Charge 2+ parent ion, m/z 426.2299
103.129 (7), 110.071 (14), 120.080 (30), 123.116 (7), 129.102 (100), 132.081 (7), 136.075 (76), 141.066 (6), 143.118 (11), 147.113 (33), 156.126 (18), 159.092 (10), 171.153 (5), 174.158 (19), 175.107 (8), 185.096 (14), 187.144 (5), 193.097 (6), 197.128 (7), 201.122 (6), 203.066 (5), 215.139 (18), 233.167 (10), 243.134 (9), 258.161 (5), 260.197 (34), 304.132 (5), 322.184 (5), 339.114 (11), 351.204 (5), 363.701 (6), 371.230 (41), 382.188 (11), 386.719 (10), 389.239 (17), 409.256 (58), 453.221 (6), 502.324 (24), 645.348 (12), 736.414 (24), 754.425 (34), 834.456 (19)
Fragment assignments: y1-H2O (129.102) | Imm-Y (136.075) | y1 (147.113) | y2 (260.197) | y3-H2O (371.230) | y3 (389.239) | y4 (502.324)
Possible sequences:
- EGYLELK 80%
Neutral mass: 850.445 Da

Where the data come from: The protein sample was treated with trypsin for digestion.